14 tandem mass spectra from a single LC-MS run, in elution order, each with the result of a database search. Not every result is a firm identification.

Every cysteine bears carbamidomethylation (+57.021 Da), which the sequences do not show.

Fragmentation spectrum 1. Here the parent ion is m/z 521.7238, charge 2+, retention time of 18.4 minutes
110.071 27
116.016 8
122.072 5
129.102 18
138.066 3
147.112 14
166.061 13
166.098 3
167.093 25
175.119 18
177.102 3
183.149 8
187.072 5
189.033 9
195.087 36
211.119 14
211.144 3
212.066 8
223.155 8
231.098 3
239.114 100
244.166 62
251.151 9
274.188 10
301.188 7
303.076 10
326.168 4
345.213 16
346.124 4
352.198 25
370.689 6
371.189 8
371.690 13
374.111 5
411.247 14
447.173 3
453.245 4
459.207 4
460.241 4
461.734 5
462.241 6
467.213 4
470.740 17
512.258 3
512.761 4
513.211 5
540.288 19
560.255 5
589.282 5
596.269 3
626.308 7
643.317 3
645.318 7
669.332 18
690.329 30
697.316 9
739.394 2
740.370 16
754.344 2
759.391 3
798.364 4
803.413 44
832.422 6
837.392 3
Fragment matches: 175.12 [y1]; 274.19 [y2]; 411.25 [y3]; 540.29 [y4]; 669.33 [y5]; 740.37 [y6]; 370.69 [y6^2]; 189.03 [b1]; 303.08 [b2]; 374.11 [b3]; 326.17 [y5-18^2]; 837.39 [y7-17]; 513.21 [parent-17^2]; 110.07 [H immonium]
What it could be:
  (fo)-CNAEEHVR | 0.90
Elemental formula: C40H63N15O16S | Precursor mass error: +3.1 ppm | Intensity explained: 21% | From protein: Lysosome-associated membrane glycoprotein 1 (LAMP1, P11279) | Protein positions: 338-345 | Order not fixed by the main ion series: none

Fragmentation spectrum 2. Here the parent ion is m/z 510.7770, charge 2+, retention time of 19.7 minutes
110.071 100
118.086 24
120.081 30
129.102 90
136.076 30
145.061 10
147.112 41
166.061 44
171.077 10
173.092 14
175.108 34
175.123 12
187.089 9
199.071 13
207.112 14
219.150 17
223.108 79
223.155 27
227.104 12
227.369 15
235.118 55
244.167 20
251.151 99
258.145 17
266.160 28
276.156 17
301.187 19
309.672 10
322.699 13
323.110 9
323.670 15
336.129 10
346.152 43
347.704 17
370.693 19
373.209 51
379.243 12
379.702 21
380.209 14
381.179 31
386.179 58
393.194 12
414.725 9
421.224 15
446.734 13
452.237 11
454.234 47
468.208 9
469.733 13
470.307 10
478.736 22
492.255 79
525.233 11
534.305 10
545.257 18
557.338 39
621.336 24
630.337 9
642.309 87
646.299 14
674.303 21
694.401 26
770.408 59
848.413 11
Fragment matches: 118.09 [y1]; 175.11 [y2]; 545.26 [y6]; 642.31 [y7]; 770.41 [y8]; 454.23 [y9^2]; 251.15 [b2]; 379.24 [b3]; 322.70 [b6^2]; 380.21 [b7^2]; 452.24 [b9^2]; 414.73 [b8-18^2]; 223.16 [a2]; 381.18 [int. PPAD]; 468.21 [int. PPADS]; 525.23 [int. PPADSG]; 110.07 [H immonium]
What it could be:
  LHKPPADSGV | 0.99
Elemental formula: C45H73N13O14 | Precursor mass error: -0.5 ppm | Intensity explained: 34% | From protein: Monocarboxylate transporter 4 (SLC16A3, O15427) | Protein positions: 429-438 | Peptide ends: one end was not made by the enzyme | Order not fixed by the main ion series: P5-A6

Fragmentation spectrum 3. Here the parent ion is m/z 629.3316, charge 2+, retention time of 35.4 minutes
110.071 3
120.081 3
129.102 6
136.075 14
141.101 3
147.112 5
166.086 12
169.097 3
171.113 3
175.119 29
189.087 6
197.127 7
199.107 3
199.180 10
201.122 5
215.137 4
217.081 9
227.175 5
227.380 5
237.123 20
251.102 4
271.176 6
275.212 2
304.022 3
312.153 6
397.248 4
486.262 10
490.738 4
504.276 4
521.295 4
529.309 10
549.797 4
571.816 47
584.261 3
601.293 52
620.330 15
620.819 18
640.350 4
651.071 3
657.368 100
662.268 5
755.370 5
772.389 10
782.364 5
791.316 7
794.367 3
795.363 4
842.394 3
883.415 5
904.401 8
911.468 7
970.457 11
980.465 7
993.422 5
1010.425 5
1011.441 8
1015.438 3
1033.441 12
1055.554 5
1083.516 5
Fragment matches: 175.12 [y1]; 657.37 [y6]; 772.39 [y7]; 521.30 [y9^2]; 571.82 [y10^2]; 217.08 [b2]; 486.26 [b4]; 601.29 [b5]; 755.37 [b7]; 842.39 [b8]; 970.46 [b9]; 271.18 [y2-17]; 640.35 [y6-17]; 911.47 [y8-17]; 312.15 [b3-18]; 584.26 [b5-17]; 189.09 [a2]; 620.33 [parent-18^2]; 620.82 [parent-17^2]; 197.13 [int. TL-18]; 215.14 [int. TL]
What it could be:
  DTLRDPGSQLR | 0.99
Elemental formula: C51H88N18O19 | Precursor mass error: +1.1 ppm | Intensity explained: 61% | From protein: Cation-independent mannose-6-phosphate receptor (IGF2R, P11717) | Protein positions: 216-226 | Peptide ends: one end was not made by the enzyme | Order not fixed by the main ion series: L3-R4, P6-G7

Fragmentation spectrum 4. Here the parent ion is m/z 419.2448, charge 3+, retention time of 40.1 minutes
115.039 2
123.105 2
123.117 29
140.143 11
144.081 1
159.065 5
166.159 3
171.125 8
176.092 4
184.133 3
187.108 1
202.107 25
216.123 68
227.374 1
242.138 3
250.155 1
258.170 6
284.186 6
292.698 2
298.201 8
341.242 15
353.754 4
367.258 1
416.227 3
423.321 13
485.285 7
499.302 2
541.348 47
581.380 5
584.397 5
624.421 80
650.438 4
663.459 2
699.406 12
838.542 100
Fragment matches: 699.41 [y6]; 499.30 [b4]; 250.16 [b4^2]; 187.11 [a2]
What it could be:
  VDRKGPQIDVK as its M+1 isotope | 0.30
  something unlisted | 0.70

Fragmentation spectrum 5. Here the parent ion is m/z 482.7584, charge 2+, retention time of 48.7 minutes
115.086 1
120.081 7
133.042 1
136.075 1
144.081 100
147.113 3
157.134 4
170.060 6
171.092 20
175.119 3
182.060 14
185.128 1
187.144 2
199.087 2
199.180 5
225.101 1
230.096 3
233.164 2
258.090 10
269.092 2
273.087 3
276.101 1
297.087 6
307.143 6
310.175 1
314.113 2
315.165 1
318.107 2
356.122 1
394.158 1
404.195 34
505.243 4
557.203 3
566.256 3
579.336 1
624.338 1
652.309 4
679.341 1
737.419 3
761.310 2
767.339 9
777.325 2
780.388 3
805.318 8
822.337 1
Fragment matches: 175.12 [y1]; 566.26 [y4]; 679.34 [y5]; 780.39 [y6]; 185.13 [b2]; 157.13 [a2]; 120.08 [F immonium]
What it could be:
  ALTIFEDR | 0.65
  something unlisted | 0.35

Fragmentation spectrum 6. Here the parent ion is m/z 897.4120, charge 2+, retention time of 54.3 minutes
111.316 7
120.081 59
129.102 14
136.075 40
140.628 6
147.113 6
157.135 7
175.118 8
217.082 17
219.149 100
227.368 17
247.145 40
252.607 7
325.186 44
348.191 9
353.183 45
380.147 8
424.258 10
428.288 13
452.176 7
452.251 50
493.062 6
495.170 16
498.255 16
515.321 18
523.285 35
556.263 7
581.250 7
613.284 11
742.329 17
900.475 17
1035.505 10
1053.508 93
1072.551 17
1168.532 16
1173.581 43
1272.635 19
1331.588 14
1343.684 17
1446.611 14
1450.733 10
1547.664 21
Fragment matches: 147.11 [y1]; 498.26 [y4]; 613.28 [y5]; 742.33 [y6]; 1053.51 [y9]; 1168.53 [y10]; 1331.59 [y11]; 1446.61 [y12]; 1547.66 [y13]; 247.15 [b2]; 348.19 [b3]; 129.10 [y1-18]; 1035.51 [y9-18]; 219.15 [a2]; 217.08 [int. TD]; 380.15 [int. TDY]; 495.17 [int. TDYD]; 556.26 [int. PTIED]; 120.08 [F immonium]; 136.08 [Y immonium]
What it could be:
  FVTDYDPTIEDSYTK | 0.99
Elemental formula: C81H116N16O30 | Precursor mass error: +2.9 ppm | Intensity explained: 56% | From protein: Ras-related protein R-Ras2 (RRAS2, P62070) | Protein positions: 39-53 | Peptide ends: one end was not made by the enzyme | Order not fixed by the main ion series: F1-V2, P7-I9, S12-T14

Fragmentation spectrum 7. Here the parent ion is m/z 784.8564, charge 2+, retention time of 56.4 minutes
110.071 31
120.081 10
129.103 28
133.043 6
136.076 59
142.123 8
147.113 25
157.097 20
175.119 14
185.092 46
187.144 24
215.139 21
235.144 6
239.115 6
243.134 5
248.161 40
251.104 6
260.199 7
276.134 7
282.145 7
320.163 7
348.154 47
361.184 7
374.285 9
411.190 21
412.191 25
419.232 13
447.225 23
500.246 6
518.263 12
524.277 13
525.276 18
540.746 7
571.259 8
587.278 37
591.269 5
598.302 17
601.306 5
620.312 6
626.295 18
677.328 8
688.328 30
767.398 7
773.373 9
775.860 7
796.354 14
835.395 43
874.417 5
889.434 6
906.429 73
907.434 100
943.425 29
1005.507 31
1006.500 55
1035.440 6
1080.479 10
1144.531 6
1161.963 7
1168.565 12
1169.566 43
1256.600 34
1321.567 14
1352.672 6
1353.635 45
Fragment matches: 147.11 [y1]; 248.16 [y2]; 348.15 [y6^2]; 796.35 [y7]; 943.43 [y8]; 1080.48 [y9]; 540.75 [y9^2]; 243.13 [b2]; 626.30 [b5]; 773.37 [b6]; 874.42 [b7]; 1321.57 [b11]; 129.10 [y1-18]; 215.14 [a2]; 598.30 [a5]; 775.86 [parent-18^2]; 110.07 [H immonium]; 120.08 [F immonium]; 133.04 [C(cam) immonium]; 136.08 [Y immonium]
What it could be:
  EIYT(-h2o)HFTCATDTK | 0.40
  E(-h2o)IYTHFTCATDTK | 0.35
  something unlisted | 0.25
The doubt is over which residue is modified.

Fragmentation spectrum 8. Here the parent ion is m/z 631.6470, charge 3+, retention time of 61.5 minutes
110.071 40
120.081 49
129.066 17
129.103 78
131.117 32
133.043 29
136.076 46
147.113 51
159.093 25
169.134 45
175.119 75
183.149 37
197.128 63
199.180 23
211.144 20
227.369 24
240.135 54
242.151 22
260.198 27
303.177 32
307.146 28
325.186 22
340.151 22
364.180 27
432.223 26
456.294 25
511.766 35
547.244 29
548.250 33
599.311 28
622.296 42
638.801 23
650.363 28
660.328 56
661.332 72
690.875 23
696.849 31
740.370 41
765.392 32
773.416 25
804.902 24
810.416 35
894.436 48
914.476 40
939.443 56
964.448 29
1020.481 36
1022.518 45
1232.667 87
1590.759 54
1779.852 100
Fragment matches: 175.12 [y1]; 303.18 [y2]; 650.36 [y5]; 765.39 [y6]; 894.44 [y7]; 1022.52 [y8]; 511.77 [y8^2]; 1232.67 [y10]; 696.85 [y11^2]; 740.37 [y12^2]; 622.30 [b11^2]; 1590.76 [b14]; 120.08 [F immonium]; 133.04 [C(cam) immonium]
What it could be:
  N(deam)GLQSCPIKEDSFLQR | 0.45
  NGLQSCPIKEDSFLQR as its M+1 isotope | 0.30
  NGLQ(deam)SCPIKEDSFLQR | 0.15
From protein: Epidermal growth factor receptor (EGFR, P00533) | Protein positions: 1053-1068

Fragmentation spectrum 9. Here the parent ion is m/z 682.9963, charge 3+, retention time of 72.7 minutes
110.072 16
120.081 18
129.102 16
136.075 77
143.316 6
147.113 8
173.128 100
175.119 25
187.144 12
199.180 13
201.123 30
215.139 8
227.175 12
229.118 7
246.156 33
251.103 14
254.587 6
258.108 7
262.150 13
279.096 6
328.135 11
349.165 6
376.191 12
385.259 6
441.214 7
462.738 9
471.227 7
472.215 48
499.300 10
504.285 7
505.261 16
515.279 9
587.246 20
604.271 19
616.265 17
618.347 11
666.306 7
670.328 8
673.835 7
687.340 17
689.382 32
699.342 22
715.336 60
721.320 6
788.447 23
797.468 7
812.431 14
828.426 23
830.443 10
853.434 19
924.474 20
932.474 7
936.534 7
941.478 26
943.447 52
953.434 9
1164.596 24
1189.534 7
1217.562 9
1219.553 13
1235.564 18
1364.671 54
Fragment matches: 175.12 [y1]; 246.16 [y2]; 471.23 [y4]; 699.34 [y6]; 812.43 [y7]; 941.48 [y8]; 1219.55 [y10]; 472.22 [b4]; 616.27 [b6]; 715.34 [b7]; 828.43 [b8]; 943.45 [b9]; 1235.56 [b11]; 349.17 [b7-18^2]; 1217.56 [b11-18]; 666.31 [b12-17^2]; 687.34 [a7]; 136.08 [Y immonium]
What it could be:
  RAEDGSVIDYELIDQD(-h2o)AR | 0.45
  RAEDGSVIDYELID(-h2o)QDAR | 0.10
  something unlisted | 0.45
The doubt is over which residue is modified.

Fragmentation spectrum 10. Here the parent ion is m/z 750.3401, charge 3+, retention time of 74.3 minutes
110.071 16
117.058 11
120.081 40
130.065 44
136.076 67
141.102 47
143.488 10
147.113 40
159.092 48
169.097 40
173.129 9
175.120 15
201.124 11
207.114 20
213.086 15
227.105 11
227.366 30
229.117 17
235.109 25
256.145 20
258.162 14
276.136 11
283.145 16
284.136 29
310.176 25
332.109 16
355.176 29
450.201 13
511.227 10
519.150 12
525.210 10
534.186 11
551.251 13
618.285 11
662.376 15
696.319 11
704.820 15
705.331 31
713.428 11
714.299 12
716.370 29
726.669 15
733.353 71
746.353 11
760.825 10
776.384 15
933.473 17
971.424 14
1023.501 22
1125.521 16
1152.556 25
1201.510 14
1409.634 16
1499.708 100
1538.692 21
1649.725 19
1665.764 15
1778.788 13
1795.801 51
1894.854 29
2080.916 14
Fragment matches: no assignments
What it could be: unknown

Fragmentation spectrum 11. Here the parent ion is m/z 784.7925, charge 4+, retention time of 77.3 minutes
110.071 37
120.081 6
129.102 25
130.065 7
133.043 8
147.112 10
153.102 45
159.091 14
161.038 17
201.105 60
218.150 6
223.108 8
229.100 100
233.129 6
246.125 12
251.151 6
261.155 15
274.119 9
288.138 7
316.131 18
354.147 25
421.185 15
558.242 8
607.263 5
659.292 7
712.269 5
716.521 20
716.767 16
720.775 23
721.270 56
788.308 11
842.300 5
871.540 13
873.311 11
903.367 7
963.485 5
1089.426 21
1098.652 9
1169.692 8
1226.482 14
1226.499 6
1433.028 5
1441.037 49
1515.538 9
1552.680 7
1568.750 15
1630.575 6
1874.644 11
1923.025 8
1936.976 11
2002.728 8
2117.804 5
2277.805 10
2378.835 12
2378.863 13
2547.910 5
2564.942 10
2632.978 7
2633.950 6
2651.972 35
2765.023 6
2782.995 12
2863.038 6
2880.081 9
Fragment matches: no assignments
What it could be: unknown

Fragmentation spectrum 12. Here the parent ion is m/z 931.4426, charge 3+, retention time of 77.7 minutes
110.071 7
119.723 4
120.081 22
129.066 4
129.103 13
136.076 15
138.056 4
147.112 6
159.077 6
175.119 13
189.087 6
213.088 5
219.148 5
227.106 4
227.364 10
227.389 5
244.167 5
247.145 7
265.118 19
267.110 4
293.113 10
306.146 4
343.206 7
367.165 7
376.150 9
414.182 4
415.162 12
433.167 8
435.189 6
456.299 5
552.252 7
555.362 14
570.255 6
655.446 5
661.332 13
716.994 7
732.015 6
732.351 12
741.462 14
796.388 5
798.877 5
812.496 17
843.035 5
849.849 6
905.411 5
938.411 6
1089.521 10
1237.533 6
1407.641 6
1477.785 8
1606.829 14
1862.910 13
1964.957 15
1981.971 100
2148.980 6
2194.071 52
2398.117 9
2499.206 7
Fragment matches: 175.12 [y1]; 1477.79 [y14]; 1606.83 [y15]; 1981.97 [y18]; 2194.07 [y20]; 2499.21 [y23]; 293.11 [b2]; 1964.96 [y18-17]; 376.15 [b3-18]; 433.17 [b4-18]; 265.12 [a2]; 159.08 [int. TG]; 213.09 [int. PD]; 306.15 [int. TGF]; 120.08 [F immonium]; 136.08 [Y immonium]
What it could be:
  EYTGFPDPYDELNTGKGEGVAYRGR as its M+1 isotope | 0.90
Elemental formula: C123H179N33O42 | Intensity explained: 50% | From protein: Myoferlin (MYOF, Q9NZM1) | Protein positions: 512-536 | Order not fixed by the main ion series: E1-Y2, T3-F5, P6-D7, P8-D10, L12-G24

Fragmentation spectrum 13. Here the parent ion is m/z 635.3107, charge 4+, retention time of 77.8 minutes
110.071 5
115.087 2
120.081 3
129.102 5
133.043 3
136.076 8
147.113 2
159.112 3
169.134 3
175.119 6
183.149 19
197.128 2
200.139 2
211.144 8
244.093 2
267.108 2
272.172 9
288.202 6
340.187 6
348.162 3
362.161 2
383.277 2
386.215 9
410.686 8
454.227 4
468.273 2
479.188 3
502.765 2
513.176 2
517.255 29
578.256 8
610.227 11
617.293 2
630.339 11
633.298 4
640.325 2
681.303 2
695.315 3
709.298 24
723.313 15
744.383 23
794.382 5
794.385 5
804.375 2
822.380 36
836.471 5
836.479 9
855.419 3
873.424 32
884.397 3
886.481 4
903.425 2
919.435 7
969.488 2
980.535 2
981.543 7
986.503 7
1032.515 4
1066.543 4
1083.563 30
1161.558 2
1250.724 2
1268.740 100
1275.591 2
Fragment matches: 175.12 [y1]; 272.17 [y2]; 386.22 [y3]; 517.26 [y4]; 630.34 [y5]; 744.38 [y6]; 873.42 [y7]; 986.50 [y8]; 1083.56 [y9]; 855.42 [y7-18]; 969.49 [y8-17]; 1066.54 [y9-17]; 340.19 [int. PIE]; 454.23 [int. PIEN]; 479.19 [int. PDEH]; 513.18 [int. DEHM]; 610.23 [int. PDEHM]; 723.31 [int. PDEHMI]; 110.07 [H immonium]
What it could be:
  MDMGAKVPDEHMIPIENLMNPR | 0.90
Elemental formula: C107H176N30O33S4 | Precursor mass error: +9.4 ppm | Intensity explained: 39% | From protein: Prolow-density lipoprotein receptor-related protein 1 (LRP1, Q07954) | Protein positions: 541-562 | Peptide ends: one end was not made by the enzyme | Order not fixed by the main ion series: M1-I13

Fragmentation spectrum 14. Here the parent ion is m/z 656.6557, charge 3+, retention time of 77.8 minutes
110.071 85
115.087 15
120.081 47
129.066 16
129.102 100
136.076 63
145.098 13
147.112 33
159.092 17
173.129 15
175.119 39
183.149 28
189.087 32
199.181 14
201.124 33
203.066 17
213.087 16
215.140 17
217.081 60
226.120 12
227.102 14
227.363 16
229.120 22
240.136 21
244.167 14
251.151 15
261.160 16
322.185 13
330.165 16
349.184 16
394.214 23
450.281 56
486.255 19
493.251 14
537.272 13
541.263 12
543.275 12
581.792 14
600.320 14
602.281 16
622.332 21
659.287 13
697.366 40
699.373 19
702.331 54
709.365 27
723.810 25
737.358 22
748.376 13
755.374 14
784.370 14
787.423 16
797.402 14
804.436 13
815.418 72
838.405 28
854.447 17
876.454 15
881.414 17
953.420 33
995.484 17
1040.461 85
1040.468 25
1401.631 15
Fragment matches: 147.11 [y1]; 450.28 [y3]; 622.33 [y5]; 737.36 [y6]; 838.41 [y7]; 953.42 [y8]; 1040.47 [y9]; 755.37 [y13^2]; 876.45 [y15^2]; 217.08 [b2]; 330.17 [b3]; 702.33 [b6]; 815.42 [b7]; 129.10 [y1-18]; 797.40 [b7-18]; 189.09 [a2]; 787.42 [a7]; 486.26 [int. DLEK]; 120.08 [F immonium]
What it could be:
  TDLEKDIISDTS(fo)GDFRK | 0.55
  TDLEKDIISDT(fo)SGDFRK | 0.30
The doubt is over which residue is modified.

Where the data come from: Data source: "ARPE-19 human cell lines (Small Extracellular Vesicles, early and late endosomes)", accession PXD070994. Sample source (organism): Homo sapiens. Conditions of this sample: strain: ARPE-19; material: late endosomes; genotype: wild type. The peptides result from digestion with trypsin. Which instrument? Q Exactive HF.